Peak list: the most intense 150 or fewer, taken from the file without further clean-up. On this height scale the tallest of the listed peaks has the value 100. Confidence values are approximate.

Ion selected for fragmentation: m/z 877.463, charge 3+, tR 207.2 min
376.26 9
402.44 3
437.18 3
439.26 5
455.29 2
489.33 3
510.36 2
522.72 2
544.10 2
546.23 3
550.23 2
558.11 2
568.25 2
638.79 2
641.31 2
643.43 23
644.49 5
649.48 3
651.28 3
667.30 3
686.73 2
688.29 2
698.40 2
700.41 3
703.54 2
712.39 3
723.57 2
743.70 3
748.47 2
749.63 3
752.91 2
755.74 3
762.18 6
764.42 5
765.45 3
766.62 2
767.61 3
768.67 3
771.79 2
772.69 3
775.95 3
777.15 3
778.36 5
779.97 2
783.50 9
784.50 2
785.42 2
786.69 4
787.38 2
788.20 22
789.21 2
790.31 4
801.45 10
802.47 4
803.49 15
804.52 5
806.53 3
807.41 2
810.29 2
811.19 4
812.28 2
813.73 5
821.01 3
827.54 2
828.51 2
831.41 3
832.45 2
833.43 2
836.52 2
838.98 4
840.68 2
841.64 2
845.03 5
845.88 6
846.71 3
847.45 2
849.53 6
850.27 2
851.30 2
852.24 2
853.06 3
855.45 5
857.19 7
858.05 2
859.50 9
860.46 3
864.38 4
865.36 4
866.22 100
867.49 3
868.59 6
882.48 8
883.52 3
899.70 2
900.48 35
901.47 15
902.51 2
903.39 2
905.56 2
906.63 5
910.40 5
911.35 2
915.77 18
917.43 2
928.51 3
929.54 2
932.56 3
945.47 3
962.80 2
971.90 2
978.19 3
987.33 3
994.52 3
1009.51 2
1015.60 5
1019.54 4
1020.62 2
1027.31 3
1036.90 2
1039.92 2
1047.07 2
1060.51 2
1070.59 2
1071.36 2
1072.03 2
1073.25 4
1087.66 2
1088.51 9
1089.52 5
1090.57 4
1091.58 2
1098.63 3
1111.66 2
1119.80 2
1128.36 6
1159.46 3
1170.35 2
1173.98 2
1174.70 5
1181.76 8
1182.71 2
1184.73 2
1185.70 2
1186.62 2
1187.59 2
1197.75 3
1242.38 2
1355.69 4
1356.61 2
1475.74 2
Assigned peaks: 376.26 [y1 +K[+229.1629]], 489.33 [y2 +L], 643.43 [y4 +PG], 803.49 [y5 +C[+57.0215]], 932.56 [y6 +E], 1019.54 [y7 +S], 866.22 [y14^2], 915.77 [y15^2 +V], 688.29 [b7], 801.45 [b8 +L], 900.48 [b9 +V], 783.50 [b8-H2O], 882.48 [b9-H2O], 644.49 [y4 M+1], 784.50 [b8-H2O M+1], 802.47 [b8 M+1], 804.52 [y5 M+1], 883.52 [b9-H2O M+1], 901.47 [b9 M+1], 1020.62 [y7 M+1]
Possible identities:
#1 AIVTTDSLVPEVESVASEC[+57.0215]PGLK[+229.1629] (secure, 99%)
Calculated mass: 2629.3723 Da; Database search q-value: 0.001; Observed mass: 2629.367 Da; Stretches of unproven order: A1-S7, P10-A16, P20-G21

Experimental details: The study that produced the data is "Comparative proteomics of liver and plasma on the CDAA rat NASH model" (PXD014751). Origin (species): Rattus norvegicus. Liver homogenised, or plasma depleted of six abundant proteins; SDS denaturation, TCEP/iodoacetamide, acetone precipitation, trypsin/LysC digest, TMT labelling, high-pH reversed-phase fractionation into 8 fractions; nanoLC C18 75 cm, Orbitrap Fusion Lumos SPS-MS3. Sample conditions: strain: Han Wistar (RjHan:WI); time: 12 weeks on diet; diet: CDAA and CSAA animals mixed in one TMT plex. The digestion used trypsin. The instrument in this experiment was Orbitrap Fusion Lumos; ions were fragmented by CID. MS2 resolution: low (0.5 m/z tolerance).